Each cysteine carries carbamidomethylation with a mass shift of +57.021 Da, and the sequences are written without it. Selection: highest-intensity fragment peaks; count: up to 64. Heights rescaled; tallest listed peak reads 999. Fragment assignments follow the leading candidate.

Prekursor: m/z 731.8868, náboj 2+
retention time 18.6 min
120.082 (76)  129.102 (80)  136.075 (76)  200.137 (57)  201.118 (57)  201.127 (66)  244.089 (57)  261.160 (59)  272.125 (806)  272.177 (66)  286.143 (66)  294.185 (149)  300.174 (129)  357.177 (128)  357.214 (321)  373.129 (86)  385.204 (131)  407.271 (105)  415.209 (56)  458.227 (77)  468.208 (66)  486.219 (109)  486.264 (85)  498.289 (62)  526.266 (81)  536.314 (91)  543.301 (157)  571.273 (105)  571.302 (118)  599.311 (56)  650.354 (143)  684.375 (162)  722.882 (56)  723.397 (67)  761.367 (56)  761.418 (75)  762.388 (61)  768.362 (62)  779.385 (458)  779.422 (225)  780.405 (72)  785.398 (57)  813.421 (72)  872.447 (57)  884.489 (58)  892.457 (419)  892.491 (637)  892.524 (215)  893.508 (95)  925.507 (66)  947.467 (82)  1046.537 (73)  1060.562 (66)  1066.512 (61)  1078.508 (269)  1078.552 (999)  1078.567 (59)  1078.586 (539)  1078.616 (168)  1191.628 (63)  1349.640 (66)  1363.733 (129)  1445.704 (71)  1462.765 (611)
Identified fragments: {"immonium F": 120.082, "a2": 129.102, "internal LF": 261.160, "b3": 272.125, "internal IW-CO": 272.177, "internal GDI": 286.143, "y2": 294.185, "internal IW": 300.174, "internal IEN": 357.177, "a4": 357.214, "b4": 385.204, "y3": 407.271, "internal IENE": 486.219, "y4": 536.314, "y5": 650.354, "b6": 684.375, "prec-H2O++": 722.882, "y6": 779.385, "b7": 813.421, "y7": 892.491, "y8-H2O": 1060.562, "y8": 1078.552, "y9": 1191.628, "prec": 1462.765}
ID: VGDIWIENELFK, near certain
Chemical formula: C69H103N15O20 | Mass error: +5.9 ppm | Organism: Strongyloides stercoralis

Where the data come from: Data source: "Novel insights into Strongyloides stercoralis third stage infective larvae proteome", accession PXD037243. The origin of the sample is Strongyloides stercoralis. The study characterises the proteome of Strongyloides stercoralis infective third-stage larvae (iL3) cultured from the stool of an infected person. Identified proteins were annotated by GO and InterPro terms and screened for low homology and predicted B-cell epitopes to propose serodiagnostic candidates. There is no comparison between conditions. Sample details: material: infective third-stage larvae (iL3); time: 3 days agar plate culture; extract: RapiGest SF in TEAB lysate, tryptic digest. The proteins had been digested by trypsin. The mass spectrometer was TripleTOF 5600.